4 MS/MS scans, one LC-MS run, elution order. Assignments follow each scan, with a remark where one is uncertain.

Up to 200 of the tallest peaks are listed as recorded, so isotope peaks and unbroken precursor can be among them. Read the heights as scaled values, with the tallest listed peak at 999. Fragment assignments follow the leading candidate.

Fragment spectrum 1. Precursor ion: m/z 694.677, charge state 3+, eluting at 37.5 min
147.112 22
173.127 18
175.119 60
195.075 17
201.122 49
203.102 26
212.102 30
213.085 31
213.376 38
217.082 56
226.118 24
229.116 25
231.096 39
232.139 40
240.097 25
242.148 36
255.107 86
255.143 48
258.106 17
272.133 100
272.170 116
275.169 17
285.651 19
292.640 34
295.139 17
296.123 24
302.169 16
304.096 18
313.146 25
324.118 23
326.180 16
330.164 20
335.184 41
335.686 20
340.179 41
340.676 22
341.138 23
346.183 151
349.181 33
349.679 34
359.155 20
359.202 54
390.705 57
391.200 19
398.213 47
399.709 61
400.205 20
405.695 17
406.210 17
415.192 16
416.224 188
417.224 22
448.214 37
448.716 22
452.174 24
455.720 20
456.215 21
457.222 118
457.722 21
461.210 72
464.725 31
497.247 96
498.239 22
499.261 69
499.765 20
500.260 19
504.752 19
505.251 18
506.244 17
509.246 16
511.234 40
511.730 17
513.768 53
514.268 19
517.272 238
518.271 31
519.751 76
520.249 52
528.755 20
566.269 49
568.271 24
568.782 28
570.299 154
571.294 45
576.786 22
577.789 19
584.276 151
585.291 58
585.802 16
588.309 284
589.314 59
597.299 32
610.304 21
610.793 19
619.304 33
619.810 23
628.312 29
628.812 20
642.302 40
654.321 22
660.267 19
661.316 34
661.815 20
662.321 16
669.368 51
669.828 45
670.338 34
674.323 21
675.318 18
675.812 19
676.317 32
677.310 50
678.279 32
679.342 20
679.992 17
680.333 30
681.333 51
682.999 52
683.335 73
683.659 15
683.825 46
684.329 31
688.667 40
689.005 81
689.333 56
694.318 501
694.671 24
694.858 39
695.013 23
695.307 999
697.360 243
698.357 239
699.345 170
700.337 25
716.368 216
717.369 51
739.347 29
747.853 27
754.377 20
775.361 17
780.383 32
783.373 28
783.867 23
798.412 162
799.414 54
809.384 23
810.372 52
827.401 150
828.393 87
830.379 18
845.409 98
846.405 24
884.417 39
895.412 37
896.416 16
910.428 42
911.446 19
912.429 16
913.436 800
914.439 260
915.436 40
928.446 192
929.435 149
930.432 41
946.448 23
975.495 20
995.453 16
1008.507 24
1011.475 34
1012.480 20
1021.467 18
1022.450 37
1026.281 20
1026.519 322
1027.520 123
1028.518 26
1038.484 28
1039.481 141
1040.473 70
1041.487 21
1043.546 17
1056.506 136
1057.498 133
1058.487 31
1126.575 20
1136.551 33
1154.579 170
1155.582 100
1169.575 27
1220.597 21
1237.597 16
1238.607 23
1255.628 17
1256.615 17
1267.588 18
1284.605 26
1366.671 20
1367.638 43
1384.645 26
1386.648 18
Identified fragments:
175.119 y1+
272.170 y2+
359.202 y3+
416.224 y4+
517.272 y5+
588.309 y6+
716.368 y7+
845.409 y8+
928.446 y9+
464.725 y9++
1056.506 y10+
528.755 y10++
1169.575 y11+
585.291 y11++
1284.605 y12+
272.133 b2+
497.247 b4+
584.276 b5+
292.640 b5++
697.360 b6+
349.181 b6++
798.412 b7+
399.709 b7++
913.436 b8+
457.222 b8++
1026.519 b9+
513.768 b9++
1154.579 b10+
1237.597 b11+
619.304 b11++
1366.671 b12+
683.825 b12++
747.853 b13++
783.373 b14++
255.143 y2-NH3+
398.213 y4-H2O+
499.261 y5-H2O+
570.299 y6-H2O+
571.294 y6-NH3+
285.651 y6-H2O++
699.345 y7-NH3+
349.679 y7-H2O++
827.401 y8-H2O+
828.393 y8-NH3+
910.428 y9-H2O+
455.720 y9-H2O++
456.215 y9-NH3++
1038.484 y10-H2O+
1039.481 y10-NH3+
519.751 y10-H2O++
576.786 y11-NH3++
1267.588 y12-NH3+
1367.638 y13-H2O+
975.495 y18-NH3++
255.107 b2-NH3+
566.269 b5-H2O+
679.342 b6-H2O+
680.333 b6-NH3+
340.179 b6-H2O++
780.383 b7-H2O+
390.705 b7-H2O++
391.200 b7-NH3++
895.412 b8-H2O+
448.214 b8-H2O++
1008.507 b9-H2O+
504.752 b9-H2O++
1136.551 b10-H2O+
568.782 b10-H2O++
1220.597 b11-NH3+
610.304 b11-H2O++
610.793 b11-NH3++
675.318 b12-NH3++
739.347 b13-NH3++
669.368 a6+
1126.575 a10+
688.667 parent-H2O+++
689.005 parent-NH3+++
173.127 int. SI-CO
195.075 int. T[Dehydrated]E-H2O
201.122 int. SI
212.102 int. QT[Dehydrated]
213.085 int. T[Dehydrated]E
217.082 int. TD
226.118 int. PQ
229.116 int. DL
240.097 int. EQ-H2O
242.148 int. LQ
258.106 int. EQ
302.169 int. SIT
330.164 int. ITD
417.224 y4+ M+1
448.716 b8-H2O++ M+1
457.722 b8++ M+1
500.260 y5-H2O+ M+1
505.251 b9-H2O++ M+1
514.268 b9++ M+1
518.271 y5+ M+1
520.249 y10-H2O++ M+1
589.314 y6+ M+1
619.810 b11++ M+1
684.329 b12++ M+1
689.333 parent-NH3+++ M+1
717.369 y7+ M+1
783.867 b14++ M+1
799.414 b7+ M+1
846.405 y8+ M+1
896.416 b8-H2O+ M+1
914.439 b8+ M+1
915.436 b8+ M+2
1027.520 b9+ M+1
1028.518 b9+ M+2
1155.582 b10+ M+1
1238.607 b11+ M+1
Shortlist:
* DRPQSITDLQT[Dehydrated]EQATGSPR (uncertain)
* DRPQSITDLQTE[Dehydrated]QATGSPR (outside chance)
The peaks do not settle the modification site.

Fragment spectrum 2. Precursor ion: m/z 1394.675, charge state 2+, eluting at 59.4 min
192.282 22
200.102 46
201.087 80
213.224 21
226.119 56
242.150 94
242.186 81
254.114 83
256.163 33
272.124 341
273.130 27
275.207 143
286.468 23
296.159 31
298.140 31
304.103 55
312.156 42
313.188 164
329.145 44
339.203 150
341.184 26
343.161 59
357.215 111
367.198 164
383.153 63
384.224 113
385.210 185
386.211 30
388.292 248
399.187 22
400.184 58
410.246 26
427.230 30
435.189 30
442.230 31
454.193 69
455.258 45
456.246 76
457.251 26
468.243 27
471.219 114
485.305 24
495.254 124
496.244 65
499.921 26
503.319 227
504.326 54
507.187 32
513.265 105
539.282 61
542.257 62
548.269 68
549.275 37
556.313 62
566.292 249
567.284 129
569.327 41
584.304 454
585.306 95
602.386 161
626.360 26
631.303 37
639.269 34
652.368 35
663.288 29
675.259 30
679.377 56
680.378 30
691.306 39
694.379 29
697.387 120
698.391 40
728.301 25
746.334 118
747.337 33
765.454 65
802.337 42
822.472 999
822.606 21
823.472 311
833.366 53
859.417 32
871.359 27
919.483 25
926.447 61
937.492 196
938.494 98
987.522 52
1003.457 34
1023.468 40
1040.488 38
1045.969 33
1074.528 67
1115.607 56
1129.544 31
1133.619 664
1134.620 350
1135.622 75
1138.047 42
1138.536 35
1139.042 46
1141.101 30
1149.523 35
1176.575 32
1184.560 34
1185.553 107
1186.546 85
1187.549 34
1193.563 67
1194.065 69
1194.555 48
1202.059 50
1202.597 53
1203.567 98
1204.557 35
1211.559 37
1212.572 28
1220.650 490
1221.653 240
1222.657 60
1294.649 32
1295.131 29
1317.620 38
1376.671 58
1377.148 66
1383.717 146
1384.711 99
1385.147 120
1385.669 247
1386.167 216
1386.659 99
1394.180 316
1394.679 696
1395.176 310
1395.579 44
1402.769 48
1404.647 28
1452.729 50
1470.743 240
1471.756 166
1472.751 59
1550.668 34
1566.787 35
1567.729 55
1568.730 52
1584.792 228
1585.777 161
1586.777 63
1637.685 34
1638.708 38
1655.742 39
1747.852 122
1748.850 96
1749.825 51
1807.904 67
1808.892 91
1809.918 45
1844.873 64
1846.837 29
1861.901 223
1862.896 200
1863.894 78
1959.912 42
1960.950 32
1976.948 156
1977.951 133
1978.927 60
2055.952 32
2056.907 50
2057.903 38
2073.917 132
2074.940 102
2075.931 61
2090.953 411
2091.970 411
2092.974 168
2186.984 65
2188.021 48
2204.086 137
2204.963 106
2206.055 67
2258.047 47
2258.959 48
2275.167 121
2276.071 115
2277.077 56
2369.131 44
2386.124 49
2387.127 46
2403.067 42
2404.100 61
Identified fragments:
275.207 y2+
388.292 y3+
503.319 y4+
602.386 y5+
765.454 y6+
822.472 y7+
937.492 y8+
1133.619 y10+
1220.650 y11+
1383.717 y12+
1470.743 y13+
1584.792 y14+
1747.852 y15+
1861.901 y16+
2090.953 y18+
1138.047 y20++
201.087 b2+
272.124 b3+
385.210 b4+
513.265 b5+
584.304 b6+
697.387 b7+
926.447 b9+
1040.488 b10+
1203.567 b11+
1317.620 b12+
1404.647 b13+
485.305 y4-H2O+
919.483 y8-H2O+
1115.607 y10-H2O+
1452.729 y13-H2O+
1566.787 y14-H2O+
1844.873 y16-NH3+
1959.912 y17-NH3+
2073.917 y18-NH3+
2258.047 y20-NH3+
1129.544 y20-NH3++
2386.124 y21-NH3+
1193.563 y21-NH3++
254.114 b3-H2O+
367.198 b4-H2O+
495.254 b5-H2O+
496.244 b5-NH3+
566.292 b6-H2O+
567.284 b6-NH3+
679.377 b7-H2O+
1023.468 b10-NH3+
1185.553 b11-H2O+
1550.668 b14-NH3+
357.215 a4+
556.313 a6+
1385.669 parent-NH3++
1394.180 parent++
200.102 int. QA
242.150 int. IQ
242.186 int. LK
256.163 int. AAI
312.156 int. PVD
313.188 int. AIQ
343.161 int. IND
384.224 int. AAIQ
399.187 int. SPVD
427.230 int. QAIN
435.189 int. SYSP
507.187 int. NDNY
273.130 b3+ M+1
386.211 b4+ M+1
504.326 y4+ M+1
585.306 b6+ M+1
680.378 b7-H2O+ M+1
698.391 b7+ M+1
823.472 y7+ M+1
938.494 y8+ M+1
1134.620 y10+ M+1
1135.622 y10+ M+2
1194.065 y21-NH3++ M+1
1221.653 y11+ M+1
1222.657 y11+ M+2
1384.711 y12+ M+1
1386.167 parent-NH3++ M+1
1386.659 parent-NH3++ M+2
1394.679 parent++ M+1
1395.176 parent++ M+2
1471.756 y13+ M+1
1472.751 y13+ M+2
1748.850 y15+ M+1
1862.896 y16+ M+1
1863.894 y16+ M+2
2091.970 y18+ M+1
2092.974 y18+ M+2
2387.127 y21-NH3+ M+1
Shortlist:
* EAAIQAINDNYNSYSPVDGYVDLKK with an M+1 precursor (secure)
Bonds covered: 20 of 24; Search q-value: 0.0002; Order not fixed by the main ion series: E1-A2, N8-D9, P16-V17

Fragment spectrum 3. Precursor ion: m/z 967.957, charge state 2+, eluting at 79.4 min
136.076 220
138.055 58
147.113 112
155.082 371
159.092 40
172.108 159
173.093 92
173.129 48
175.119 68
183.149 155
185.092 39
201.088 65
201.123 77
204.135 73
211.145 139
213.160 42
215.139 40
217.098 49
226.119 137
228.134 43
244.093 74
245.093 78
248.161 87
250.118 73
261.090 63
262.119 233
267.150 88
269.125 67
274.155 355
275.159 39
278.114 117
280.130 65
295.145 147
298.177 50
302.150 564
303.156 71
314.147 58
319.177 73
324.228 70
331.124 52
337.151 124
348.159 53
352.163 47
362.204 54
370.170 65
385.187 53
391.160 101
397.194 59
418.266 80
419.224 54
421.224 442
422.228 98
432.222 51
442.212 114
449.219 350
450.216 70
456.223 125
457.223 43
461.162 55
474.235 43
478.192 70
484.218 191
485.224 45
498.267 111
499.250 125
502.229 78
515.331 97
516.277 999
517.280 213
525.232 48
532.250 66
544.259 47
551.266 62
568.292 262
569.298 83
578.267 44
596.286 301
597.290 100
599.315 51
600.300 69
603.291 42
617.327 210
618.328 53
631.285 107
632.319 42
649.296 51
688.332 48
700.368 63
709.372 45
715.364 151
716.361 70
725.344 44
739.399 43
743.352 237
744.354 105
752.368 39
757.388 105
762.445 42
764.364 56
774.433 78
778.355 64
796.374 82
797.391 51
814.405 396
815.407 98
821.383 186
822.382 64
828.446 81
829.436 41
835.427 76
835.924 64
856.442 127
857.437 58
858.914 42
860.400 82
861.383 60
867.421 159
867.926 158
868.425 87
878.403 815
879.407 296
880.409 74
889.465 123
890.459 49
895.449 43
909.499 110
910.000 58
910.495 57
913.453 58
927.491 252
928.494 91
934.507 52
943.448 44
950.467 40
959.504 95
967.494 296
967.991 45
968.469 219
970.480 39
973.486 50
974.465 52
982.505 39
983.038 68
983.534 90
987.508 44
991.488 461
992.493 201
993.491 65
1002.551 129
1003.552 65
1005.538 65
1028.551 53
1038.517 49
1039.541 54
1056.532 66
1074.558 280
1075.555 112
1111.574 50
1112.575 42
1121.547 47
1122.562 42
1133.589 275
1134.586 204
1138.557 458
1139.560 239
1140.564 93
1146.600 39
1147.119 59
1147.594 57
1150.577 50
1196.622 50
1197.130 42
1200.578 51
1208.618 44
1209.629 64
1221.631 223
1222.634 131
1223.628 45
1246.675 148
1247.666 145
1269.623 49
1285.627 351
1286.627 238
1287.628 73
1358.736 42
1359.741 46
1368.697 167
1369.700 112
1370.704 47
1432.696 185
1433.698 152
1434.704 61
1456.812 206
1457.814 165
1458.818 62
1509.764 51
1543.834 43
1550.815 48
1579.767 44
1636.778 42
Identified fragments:
147.113 y1+
248.161 y2+
362.204 y3+
419.224 y4+
516.277 y5+
617.327 y6+
764.364 y7+
821.383 y8+
878.403 y9+
991.488 y10+
1138.557 y11+
1285.627 y12+
1432.696 y13+
1579.767 y14+
1636.778 y15+
867.421 y16++
201.088 b2+
502.229 b5+
649.296 b6+
796.374 b7+
498.267 y5-H2O+
499.250 y5-NH3+
599.315 y6-H2O+
600.300 y6-NH3+
757.388 y8-CH4SO+
814.405 y9-CH4SO+
860.400 y9-H2O+
861.383 y9-NH3+
927.491 y10-CH4SO+
973.486 y10-H2O+
974.465 y10-NH3+
1074.558 y11-CH4SO+
1221.631 y12-CH4SO+
1368.697 y13-CH4SO+
835.427 y16-CH4SO++
858.914 y16-NH3++
280.130 b3-H2O+
337.151 b4-H2O+
484.218 b5-H2O+
631.285 b6-H2O+
778.355 b7-H2O+
1038.517 b9-H2O+
173.093 a2+
474.235 a5+
226.119 int. APG
228.134 int. LGG
269.125 int. PGN
302.150 int. PGF
352.163 int. GFF
370.170 int. TPGN
442.212 int. FFF
449.219 int. PGFF
596.286 int. PGFFF
743.352 int. PGFFFF
303.156 int. PGF M+1
485.224 b5-H2O+ M+1
517.280 y5+ M+1
597.290 int. PGFFF M+1
618.328 y6+ M+1
744.354 int. PGFFFF M+1
815.407 y9-CH4SO+ M+1
822.382 y8+ M+1
835.924 y16-CH4SO++ M+1
867.926 y16++ M+1
868.425 y16++ M+2
879.407 y9+ M+1
880.409 y9+ M+2
928.494 y10-CH4SO+ M+1
992.493 y10+ M+1
993.491 y10+ M+2
1075.555 y11-CH4SO+ M+1
1139.560 y11+ M+1
1140.564 y11+ M+2
1222.634 y12-CH4SO+ M+1
1223.628 y12-CH4SO+ M+2
1286.627 y12+ M+1
1287.628 y12+ M+2
1369.700 y13-CH4SO+ M+1
1370.704 y13-CH4SO+ M+2
1433.698 y13+ M+1
1434.704 y13+ M+2
Shortlist:
* EAPGFFFFLGGM[Oxidation]TPGNTK with an M+1 precursor (secure)
Bonds covered: 16 of 17; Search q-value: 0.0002; Order not fixed by the main ion series: E1-A2

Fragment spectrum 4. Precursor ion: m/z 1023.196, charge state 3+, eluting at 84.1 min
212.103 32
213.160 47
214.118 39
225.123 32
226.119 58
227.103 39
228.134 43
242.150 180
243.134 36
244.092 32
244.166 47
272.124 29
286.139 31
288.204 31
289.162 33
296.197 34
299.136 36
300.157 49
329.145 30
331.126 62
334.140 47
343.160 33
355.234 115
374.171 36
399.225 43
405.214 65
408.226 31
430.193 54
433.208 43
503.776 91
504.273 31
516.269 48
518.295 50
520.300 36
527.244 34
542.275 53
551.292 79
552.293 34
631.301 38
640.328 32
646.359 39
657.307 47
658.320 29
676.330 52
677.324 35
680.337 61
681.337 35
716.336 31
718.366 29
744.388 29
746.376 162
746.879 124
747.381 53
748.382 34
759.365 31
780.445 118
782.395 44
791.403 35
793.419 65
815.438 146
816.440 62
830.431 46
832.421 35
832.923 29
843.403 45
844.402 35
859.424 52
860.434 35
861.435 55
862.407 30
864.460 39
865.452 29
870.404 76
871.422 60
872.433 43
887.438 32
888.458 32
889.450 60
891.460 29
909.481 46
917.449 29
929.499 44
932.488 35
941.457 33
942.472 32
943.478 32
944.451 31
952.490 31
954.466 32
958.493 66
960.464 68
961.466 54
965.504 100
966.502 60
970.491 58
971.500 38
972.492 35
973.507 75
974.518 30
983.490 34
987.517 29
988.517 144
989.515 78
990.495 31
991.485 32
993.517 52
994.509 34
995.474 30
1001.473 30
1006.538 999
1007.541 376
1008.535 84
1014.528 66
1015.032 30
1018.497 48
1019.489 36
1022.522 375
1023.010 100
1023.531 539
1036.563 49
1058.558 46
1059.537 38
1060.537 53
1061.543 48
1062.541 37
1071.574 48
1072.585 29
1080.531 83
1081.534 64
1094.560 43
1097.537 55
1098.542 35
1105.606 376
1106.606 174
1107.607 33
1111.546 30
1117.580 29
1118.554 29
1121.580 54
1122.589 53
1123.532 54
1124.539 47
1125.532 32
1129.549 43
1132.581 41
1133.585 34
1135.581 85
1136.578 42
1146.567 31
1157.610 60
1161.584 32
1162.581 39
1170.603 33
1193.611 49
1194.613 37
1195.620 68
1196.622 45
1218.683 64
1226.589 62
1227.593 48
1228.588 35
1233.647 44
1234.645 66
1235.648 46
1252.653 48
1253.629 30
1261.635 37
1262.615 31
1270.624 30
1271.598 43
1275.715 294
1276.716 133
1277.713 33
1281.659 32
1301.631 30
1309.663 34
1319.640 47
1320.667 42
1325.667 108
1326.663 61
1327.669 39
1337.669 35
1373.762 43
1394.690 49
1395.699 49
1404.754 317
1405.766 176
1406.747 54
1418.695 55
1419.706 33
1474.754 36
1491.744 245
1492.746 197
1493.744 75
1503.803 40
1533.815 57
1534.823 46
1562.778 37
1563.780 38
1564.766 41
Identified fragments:
288.204 y2+
520.300 y4+
780.445 y6+
909.481 y7+
1006.538 y8+
503.776 y8++
1105.606 y9+
1218.683 y10+
1275.715 y11+
1404.754 y12+
1503.803 y13+
242.150 b2+
355.234 b3+
518.295 b4+
646.359 b5+
889.450 b7+
988.517 b8+
1135.581 b9+
1234.645 b10+
1564.766 b13+
958.493 y17-NH3++
225.123 b2-NH3+
871.422 b7-H2O+
970.491 b8-H2O+
1117.580 b9-H2O+
1118.554 b9-NH3+
213.160 int. IV
214.118 int. NV
227.103 int. PE
228.134 int. QV
244.092 int. QN[Deamidated]
286.139 int. VEG
300.157 int. EGI
329.145 int. DNV
331.126 int. TDN
343.160 int. N[Deamidated]QV
374.171 int. PEF
399.225 int. VEGI
405.214 int. QLY
430.193 int. VTDN
504.273 y8++ M+1
971.500 b8-H2O+ M+1
989.515 b8+ M+1
1007.541 y8+ M+1
1106.606 y9+ M+1
1107.607 y9+ M+2
1136.578 b9+ M+1
1235.648 b10+ M+1
1276.716 y11+ M+1
1277.713 y11+ M+2
1405.766 y12+ M+1
Shortlist:
* IQLYQN[Deamidated]QVFVTDNVEGIVPEFLTMLR (favoured)
* IQLYQNQ[Deamidated]VFVTDNVEGIVPEFLTMLR (outside chance)
The peaks do not settle the modification site.

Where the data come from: Species of origin: Maribacter sp. MAR_2009_72. The study asks how particle-associated Maribacter strains degrade laminarin without a canonical polysaccharide utilization locus. Maribacter sp. MAR_2009_72 was grown on limiting casamino acids alone or with added laminarin, glucose or galactose, in triplicate cultures, and whole-cell proteomes were compared. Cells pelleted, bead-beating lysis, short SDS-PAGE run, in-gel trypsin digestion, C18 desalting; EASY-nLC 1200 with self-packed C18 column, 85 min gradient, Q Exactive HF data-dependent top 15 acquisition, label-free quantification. Sample conditions: strain: MAR_2009_72 (DSM 29384); material: cells; medium: HaHa_100V with 0.3 g/L casamino acids; treatment: galactose; dose: 2 g/L; time: harvest at OD600 0.25. Cleavage enzyme: trypsin. Data were collected with HCD fragmentation on Q Exactive HF.